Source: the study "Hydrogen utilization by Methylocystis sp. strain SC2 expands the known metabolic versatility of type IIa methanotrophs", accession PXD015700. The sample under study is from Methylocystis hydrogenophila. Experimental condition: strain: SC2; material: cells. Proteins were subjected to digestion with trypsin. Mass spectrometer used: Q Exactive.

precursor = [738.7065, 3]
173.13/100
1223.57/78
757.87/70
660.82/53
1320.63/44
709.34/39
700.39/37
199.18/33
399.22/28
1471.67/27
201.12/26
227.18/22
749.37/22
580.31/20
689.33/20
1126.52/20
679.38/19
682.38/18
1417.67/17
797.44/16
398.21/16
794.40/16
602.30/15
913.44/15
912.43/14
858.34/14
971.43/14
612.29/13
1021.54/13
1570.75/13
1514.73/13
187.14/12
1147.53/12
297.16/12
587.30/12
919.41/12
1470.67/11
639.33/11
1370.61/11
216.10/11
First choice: ILSSVEAPPPPGGSMDVGQTFK
Certainty: 0.90
Modified residues: none
Molecular formula: C98H156N24O32S
Backbone bonds with an ion: 9 of 21
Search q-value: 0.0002
Stretches of unproven order: S3-A7, G12-M15, G18-K22
Annotation: y5 = 580.31, y6 = 679.38, y7 = 794.40, y11 = 1126.52, y12 = 1223.57, y12++ = 612.29, y13 = 1320.63, y13++ = 660.82, y14 = 1417.67, y14++ = 709.34, y15 = 1514.73, y15++ = 757.87, b2 = 227.18, b7 = 700.39, b8 = 797.44, b7-H2O = 682.38, a2 = 199.18, int LS-CO = 173.13, int LS = 201.12